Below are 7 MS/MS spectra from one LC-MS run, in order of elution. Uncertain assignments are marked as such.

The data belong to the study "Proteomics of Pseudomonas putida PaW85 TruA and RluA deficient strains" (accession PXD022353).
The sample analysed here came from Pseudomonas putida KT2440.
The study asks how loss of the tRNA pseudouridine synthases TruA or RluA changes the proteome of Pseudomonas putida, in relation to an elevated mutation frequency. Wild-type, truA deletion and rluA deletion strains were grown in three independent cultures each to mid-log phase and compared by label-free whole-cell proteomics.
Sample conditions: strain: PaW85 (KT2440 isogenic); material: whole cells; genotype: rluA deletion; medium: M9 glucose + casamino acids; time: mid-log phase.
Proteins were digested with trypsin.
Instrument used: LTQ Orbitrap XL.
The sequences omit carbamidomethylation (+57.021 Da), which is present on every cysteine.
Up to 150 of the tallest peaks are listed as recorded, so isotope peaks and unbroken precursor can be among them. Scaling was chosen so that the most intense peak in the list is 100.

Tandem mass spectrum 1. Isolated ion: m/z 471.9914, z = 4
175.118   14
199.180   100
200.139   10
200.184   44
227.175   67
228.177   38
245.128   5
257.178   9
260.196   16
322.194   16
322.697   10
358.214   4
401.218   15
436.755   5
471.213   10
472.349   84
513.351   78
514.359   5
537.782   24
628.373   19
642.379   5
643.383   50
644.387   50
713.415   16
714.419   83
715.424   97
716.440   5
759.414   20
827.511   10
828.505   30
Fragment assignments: 175.12 = y1 | 200.14 = b2 | 257.18 = y4++ | 436.76 = y7++ | 513.35 = y4 | 537.78 = y9++ | 628.37 = y5 | 759.41 = y6
Best match: AKAPEQDASDLMDPLKR
Estimated probability: 90%
Other contenders: none found

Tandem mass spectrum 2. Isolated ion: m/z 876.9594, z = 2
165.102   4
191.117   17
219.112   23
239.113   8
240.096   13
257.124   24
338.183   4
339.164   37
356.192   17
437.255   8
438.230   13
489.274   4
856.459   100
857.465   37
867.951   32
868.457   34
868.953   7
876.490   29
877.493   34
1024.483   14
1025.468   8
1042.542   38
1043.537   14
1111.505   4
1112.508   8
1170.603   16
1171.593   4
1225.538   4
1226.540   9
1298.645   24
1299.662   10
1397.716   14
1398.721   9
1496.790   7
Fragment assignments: 239.11 = b2-H2O | 240.10 = b2-NH3 | 257.12 = b2 | 338.18 = b3-H2O | 339.16 = b3-NH3 | 356.19 = b3 | 437.26 = b4-H2O | 438.23 = b4-NH3 | 489.27 = y5 | 856.46 = y9 | 857.47 = y9 13C | 867.95 = precursor-H2O++ | 868.46 = precursor-H2O++ 13C | 868.95 = precursor-H2O++ 13C2 | 1042.54 = y10 | 1043.54 = y10 13C | 1170.60 = y11 | 1298.65 = y12 | 1397.72 = y13 | 1398.72 = y13 13C | 1496.79 = y14
Best match: QQVVQQWPQAAGSLGR
Estimated probability: 90%
Other contenders: none found

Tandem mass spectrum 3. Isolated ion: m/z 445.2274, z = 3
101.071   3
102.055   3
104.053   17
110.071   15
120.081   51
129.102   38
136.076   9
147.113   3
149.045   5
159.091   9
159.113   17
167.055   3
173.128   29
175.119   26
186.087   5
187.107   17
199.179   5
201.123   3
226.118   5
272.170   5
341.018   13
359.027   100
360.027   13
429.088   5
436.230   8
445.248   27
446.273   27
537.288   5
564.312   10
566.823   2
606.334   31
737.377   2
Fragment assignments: 101.07 = imm Q | 104.05 = imm M | 120.08 = imm F | 175.12 = y1 | 186.09 = b2 | 436.23 = y3 | 606.33 = y5 | 737.38 = y6
Best match: GQSPQVMGLFNR
Estimated probability: 90%
Other contenders: none found

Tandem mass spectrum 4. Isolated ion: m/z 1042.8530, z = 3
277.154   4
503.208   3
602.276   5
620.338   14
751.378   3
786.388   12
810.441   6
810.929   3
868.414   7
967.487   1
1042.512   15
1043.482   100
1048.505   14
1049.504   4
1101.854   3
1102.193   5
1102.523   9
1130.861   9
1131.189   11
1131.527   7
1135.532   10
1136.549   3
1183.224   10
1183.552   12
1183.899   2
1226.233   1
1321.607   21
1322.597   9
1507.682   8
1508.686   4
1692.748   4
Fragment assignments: 620.34 = y6 | 751.38 = y7 | 810.44 = b14++ | 1048.51 = y10 | 1049.50 = y10 13C | 1135.53 = y11 | 1321.61 = y13 | 1507.68 = y14 | 1508.69 = y14 13C | 1692.75 = y16
Best match: IIHKLEAGICWINAWGESPAEMPVGGYK
Estimated probability: 90%
Other contenders: none found

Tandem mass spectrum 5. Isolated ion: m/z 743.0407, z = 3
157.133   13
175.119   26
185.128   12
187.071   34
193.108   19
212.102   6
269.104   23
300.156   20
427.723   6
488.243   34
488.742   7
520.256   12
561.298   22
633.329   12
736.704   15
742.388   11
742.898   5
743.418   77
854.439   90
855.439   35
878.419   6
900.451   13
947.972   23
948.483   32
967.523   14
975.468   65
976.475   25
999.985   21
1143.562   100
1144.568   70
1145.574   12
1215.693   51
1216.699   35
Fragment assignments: 175.12 = y1 | 187.07 = b2 | 212.10 = internal-PN | 300.16 = b3 | 488.24 = y8++ | 488.74 = y8++ 13C | 520.26 = y4 | 633.33 = y5 | 878.42 = y7 | 975.47 = y8 | 976.48 = y8 13C | 1143.56 = y10 | 1144.57 = y10 13C | 1145.57 = y10 13C2
Best match: GELFGPGNAQLPAPNMLMVDR
Estimated probability: 90%
Other contenders: none found

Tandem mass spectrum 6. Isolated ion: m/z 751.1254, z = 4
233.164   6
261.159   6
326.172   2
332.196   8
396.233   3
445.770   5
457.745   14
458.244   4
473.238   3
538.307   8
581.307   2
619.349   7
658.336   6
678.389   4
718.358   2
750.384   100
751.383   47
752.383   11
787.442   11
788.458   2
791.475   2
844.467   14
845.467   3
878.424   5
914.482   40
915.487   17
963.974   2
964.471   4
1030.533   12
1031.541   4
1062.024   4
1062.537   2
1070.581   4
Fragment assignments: 233.16 = a2 | 261.16 = b2 | 332.20 = b3 | 457.75 = y8++ | 458.24 = y8++ 13C | 581.31 = y5 | 658.34 = y13++ | 718.36 = y6 | 878.42 = b8 | 914.48 = y8 | 915.49 = y8 13C | 963.97 = y18++ | 964.47 = y18++ 13C | 1062.02 = y20++ | 1070.58 = y10
Best match: LFAVMGMQPVGYYDLSSAGVPVHSTAFR at M+1
Estimated probability: 90%
Other contenders: none found

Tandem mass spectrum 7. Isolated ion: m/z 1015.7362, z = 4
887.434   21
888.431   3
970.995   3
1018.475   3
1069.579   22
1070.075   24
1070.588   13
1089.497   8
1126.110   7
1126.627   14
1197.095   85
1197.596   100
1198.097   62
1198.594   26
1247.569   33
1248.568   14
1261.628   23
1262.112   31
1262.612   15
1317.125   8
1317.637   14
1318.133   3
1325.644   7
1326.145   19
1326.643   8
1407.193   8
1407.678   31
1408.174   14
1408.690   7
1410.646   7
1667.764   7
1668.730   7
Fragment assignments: 887.43 = b7 | 888.43 = b7 13C | 1018.48 = b8 | 1089.50 = b9 | 1197.10 = y19++ | 1197.60 = y19++ 13C | 1198.10 = y19++ 13C2 | 1198.59 = y19++ 13C3 | 1247.57 = b11 | 1248.57 = b11 13C | 1261.63 = y20++ | 1317.13 = y21-NH3++ | 1317.64 = y21-NH3++ 13C | 1318.13 = y21-NH3++ 13C2 | 1325.64 = y21++ | 1326.15 = y21++ 13C | 1326.64 = y21++ 13C2 | 1407.19 = y22++ | 1410.65 = b12 | 1667.76 = b14
Best match: VREMIEEMASAYQEPEQVIAWYYKNDQQLNEVR
Estimated probability: 60%
Other contenders: none found